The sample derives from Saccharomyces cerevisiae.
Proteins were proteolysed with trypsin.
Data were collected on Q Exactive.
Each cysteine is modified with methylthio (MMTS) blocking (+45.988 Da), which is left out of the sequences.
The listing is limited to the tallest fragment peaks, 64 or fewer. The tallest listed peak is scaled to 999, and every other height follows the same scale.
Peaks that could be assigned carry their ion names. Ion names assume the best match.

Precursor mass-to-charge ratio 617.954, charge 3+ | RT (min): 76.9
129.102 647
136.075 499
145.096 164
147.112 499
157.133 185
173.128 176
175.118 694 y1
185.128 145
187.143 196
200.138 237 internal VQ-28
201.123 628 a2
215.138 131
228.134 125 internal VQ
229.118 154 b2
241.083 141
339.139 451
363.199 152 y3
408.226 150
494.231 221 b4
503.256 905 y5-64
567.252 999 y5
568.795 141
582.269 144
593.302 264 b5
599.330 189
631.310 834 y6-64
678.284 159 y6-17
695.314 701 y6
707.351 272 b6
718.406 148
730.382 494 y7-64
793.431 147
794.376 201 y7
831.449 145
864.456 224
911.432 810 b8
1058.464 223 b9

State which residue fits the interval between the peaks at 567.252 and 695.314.
That is a gap of 128.062, so it matches glutamine (Q) (residue mass 128.059).

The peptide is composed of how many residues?
It contains 16 residues.

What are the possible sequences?
DLQHVNFGM(ox)VQGM(ox)STR
Posterior probability: 0.99
Other candidates: nothing close

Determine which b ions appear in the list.
b2, b4, b5, b6, b8 and b9.

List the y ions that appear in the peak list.
y1, y3, y5, y6 and y7.

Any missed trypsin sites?
Zero.